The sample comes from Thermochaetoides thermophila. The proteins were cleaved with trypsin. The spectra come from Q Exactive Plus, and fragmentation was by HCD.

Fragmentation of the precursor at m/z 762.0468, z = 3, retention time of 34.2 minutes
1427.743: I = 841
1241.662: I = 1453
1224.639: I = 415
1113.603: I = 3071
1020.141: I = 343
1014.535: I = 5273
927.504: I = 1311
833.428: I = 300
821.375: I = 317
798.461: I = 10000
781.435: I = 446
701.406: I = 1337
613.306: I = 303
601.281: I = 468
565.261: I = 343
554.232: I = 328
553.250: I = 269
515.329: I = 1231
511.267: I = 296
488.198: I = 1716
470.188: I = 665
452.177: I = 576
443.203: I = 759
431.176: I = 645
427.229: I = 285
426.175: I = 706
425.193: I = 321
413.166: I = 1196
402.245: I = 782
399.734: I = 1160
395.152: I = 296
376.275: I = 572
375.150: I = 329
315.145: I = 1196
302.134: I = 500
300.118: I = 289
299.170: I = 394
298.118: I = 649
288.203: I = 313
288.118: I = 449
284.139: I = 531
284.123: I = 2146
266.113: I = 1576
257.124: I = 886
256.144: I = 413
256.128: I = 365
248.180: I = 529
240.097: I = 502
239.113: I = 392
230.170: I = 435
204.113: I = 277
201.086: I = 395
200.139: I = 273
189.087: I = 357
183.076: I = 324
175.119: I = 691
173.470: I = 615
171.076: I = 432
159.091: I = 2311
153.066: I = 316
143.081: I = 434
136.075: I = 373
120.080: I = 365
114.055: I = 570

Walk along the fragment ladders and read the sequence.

The neutral mass is 2283.119 Da for the 3+ precursor at m/z 762.0468.

y series, C-terminal end first, starting from the mass of water plus a proton (19.018):
y1 175.119: +156.101 = R
y2 288.203: +113.084 = L/I
y3 402.245: +114.042 = N
y4 515.329: +113.084 = L/I
y5 701.406: +186.077 = W
y6 798.461: +97.055 = P
y7 927.504: +129.043 = E
y8 1014.535: +87.031 = S
y9 1113.603: +99.068 = V
y10 1241.662: +128.059 = Q
y11 1427.743: +186.081 = W
From the last y ion to the intact peptide (MH+): 856.38 = a gap that this step does not resolve

b ladder, read from the N-terminal end, beginning with a proton (1.007):
b1 114.055: +113.048 = A with the terminal +42.01
b2 201.086: +87.031 = S
b3 302.134: +101.048 = T
b4 431.176: +129.042 = E
b5 488.198: +57.022 = G
b6 601.281: +113.083 = L/I

Between the cleavages of b 601.281 and y 1427.743, by the precursor mass: 256.11 = a gap consistent with Q + Q

These steps get as far as (ac)-ASTEGL(256.11 Da)WQVSEPWLNLR, leaving the gaps open. Mass does not tell L from I, so L stands for either.

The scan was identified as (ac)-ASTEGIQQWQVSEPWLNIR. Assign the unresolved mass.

The gap of 256.11 is QQ, calculated 256.117.
Total: 2283.128 Da calculated, 2283.119 Da from the precursor.

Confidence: 0.99
Assignments: 175.119 = y1, 288.203 = y2, 402.245 = y3, 515.329 = y4, 701.406 = y5, 798.461 = y6, 399.734 = y6(2+), 927.504 = y7, 1014.535 = y8, 1113.603 = y9, 1241.662 = y10, 1427.743 = y11, 114.055 = b1, 201.086 = b2, 302.134 = b3, 431.176 = b4, 488.198 = b5, 601.281 = b6, 781.435 = y6-NH3, 1224.639 = y10-NH3, 833.428 = y13-H2O(2+), 183.076 = b2-H2O, 284.123 = b3-H2O, 413.166 = b4-H2O, 470.188 = b5-H2O, 171.076 = int(ST-H2O), 189.087 = int(ST), 256.144 = int(PW-CO), 257.124 = int(QQ), 284.139 = int(PW), 288.118 = int(TEG), 299.170 = int(GIQ), 315.145 = int(QW), 375.150 = int(STEG), 427.229 = int(GIQQ), 443.203 = int(QQW), 511.267 = int(PWLN), 159.091 = W immonium